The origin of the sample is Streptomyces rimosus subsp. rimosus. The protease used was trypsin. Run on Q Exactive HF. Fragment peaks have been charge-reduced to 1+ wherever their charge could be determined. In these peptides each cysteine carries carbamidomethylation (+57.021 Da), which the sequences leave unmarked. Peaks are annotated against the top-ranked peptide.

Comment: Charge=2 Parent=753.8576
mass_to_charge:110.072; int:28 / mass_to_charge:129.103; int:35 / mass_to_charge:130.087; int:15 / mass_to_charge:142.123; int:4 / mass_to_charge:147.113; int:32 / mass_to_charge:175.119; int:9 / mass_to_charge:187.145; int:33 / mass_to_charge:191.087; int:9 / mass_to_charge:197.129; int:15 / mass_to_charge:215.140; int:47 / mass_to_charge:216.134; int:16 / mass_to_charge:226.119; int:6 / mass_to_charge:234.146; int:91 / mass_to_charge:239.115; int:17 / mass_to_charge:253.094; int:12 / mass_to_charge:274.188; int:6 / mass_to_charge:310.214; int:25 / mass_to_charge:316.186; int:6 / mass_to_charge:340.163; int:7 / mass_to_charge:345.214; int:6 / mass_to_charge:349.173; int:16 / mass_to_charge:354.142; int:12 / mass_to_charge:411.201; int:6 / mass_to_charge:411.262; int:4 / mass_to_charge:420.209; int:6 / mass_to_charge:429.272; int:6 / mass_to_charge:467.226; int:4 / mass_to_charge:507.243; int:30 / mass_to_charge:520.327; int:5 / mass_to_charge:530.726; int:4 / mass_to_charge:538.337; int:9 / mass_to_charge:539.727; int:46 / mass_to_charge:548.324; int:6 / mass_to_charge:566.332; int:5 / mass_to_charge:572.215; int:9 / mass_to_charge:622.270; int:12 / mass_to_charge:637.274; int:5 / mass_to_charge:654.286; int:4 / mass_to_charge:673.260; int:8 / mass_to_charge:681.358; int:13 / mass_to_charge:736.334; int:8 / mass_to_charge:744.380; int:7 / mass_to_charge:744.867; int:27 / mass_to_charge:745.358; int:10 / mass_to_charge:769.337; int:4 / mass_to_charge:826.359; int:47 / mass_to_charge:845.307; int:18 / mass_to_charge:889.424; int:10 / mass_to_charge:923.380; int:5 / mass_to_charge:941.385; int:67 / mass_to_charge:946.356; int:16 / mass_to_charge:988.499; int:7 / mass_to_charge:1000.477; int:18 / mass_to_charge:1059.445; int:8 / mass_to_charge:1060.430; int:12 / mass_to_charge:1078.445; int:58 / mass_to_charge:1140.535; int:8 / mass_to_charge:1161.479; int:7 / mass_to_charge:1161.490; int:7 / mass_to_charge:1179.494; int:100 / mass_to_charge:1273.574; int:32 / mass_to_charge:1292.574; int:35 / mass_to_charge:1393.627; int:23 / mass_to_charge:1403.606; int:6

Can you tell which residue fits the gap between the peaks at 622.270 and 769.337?
Spacing 147.067 -> phenylalanine (F), residue mass 147.068.

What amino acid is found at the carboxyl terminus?
Lysine [K].

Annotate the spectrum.
147.11 (y1 +K), 234.15 (y2 +S), 349.17 (y3 +D), 420.21 (y4 +A), 507.24 (y5 +S), 622.27 (y6 +D), 769.34 (y7 +F), 826.36 (y8 +G), 941.39 (y9 +D), 1078.45 (y10 +H), 539.73 (y10++), 1179.49 (y11 +T), 1292.57 (y12 +I), 1393.63 (y13 +T), 215.14 (b2 +LT), 429.27 (b4 +IT), 566.33 (b5 +H), 681.36 (b6 +D), 1000.48 (b9 +GFD), 1273.57 (b12 +SAD), 129.10 (y1-H2O), 130.09 (y1-NH3), 216.13 (y2-H2O), 923.38 (y9-H2O), 1060.43 (y10-H2O), 530.73 (y10-H2O++), 1161.48 (y11-H2O), 197.13 (b2-H2O), 310.21 (b3-H2O), 411.26 (b4-H2O), 548.32 (b5-H2O), 1140.54 (b11-H2O), 187.15 (a2), 538.34 (a5), 239.12 (TH internal), 253.09 (HD internal), 316.19 (TIT internal), 354.14 (THD internal), 467.23 (ITHD internal), 110.07 (imm(H))

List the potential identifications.
  LTITHDGFDSADSK 99%

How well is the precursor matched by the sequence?
With a calculated m/z of 753.8572, the error comes to +0.6 ppm.

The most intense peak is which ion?
m/z 1179.494 is identified as y11, representing the last 11 residues (THDGFDSADSK), charge 1+.

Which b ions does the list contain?
b2, b4, b5, b6, b9 and b12.